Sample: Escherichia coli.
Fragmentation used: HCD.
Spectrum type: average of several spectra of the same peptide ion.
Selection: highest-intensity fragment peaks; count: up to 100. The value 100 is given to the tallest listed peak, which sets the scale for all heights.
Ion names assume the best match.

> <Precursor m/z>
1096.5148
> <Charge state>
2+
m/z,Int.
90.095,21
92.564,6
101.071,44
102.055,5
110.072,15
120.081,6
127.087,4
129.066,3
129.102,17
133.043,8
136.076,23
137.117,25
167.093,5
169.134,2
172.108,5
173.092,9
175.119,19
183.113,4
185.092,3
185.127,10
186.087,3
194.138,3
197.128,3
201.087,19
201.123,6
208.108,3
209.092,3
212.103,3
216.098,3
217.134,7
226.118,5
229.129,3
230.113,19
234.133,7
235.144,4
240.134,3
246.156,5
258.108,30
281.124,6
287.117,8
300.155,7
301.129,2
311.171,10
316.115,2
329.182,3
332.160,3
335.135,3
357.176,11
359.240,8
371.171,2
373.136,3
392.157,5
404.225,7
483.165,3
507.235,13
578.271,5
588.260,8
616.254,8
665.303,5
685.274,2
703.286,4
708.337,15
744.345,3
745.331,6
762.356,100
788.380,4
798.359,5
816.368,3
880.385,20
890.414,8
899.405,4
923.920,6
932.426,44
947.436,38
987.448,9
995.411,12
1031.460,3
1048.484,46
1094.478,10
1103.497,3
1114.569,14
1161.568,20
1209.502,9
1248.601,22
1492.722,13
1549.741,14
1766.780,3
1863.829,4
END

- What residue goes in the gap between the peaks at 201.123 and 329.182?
  Difference 128.059, in line with glutamine (Q) (residue mass 128.059).

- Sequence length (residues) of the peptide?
  Its length is 22 residues.

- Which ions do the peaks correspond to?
  101.071	immonium Q
120.081	immonium F
133.043	immonium C(cam)
173.092	TA internal
175.119	y1
183.113	b2-H2O
185.092	PS internal
186.087	GQ internal
201.123	b2
212.103	GTA-H2O internal
216.098	SQ internal
226.118	QP internal
229.129	y2-NH3
230.113	GTA internal
246.156	y2
311.171	b3-H2O
329.182	b3
332.160	PFS internal
404.225	y4
507.235	y5
578.271	y6
616.254	PGC[Carbamidomethyl]GPF internal
665.303	y7
744.345	y8-H2O
745.331	y8-NH3
762.356	y8
890.414	y9
923.920	y19-NH3^2
932.426	y19^2
947.436	y10
987.448	y20-H2O^2
1031.460	b10
1048.484	y11
1161.568	y12
1248.601	y13
1492.722	y15
1549.741	y16
1766.780	y18

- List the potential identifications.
  ISQPGC[Carbamidomethyl]GPFSLTGQPSACGTAR
Assignment confidence: 0.99

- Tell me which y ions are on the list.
  y1, y2, y4, y5, y6, y7, y8, y9, y10, y11, y12, y13, y15, y16, y18 and y19.

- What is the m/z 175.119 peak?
  You are looking at y1 at m/z 175.119, which corresponds to the last residue (R), charge 1+.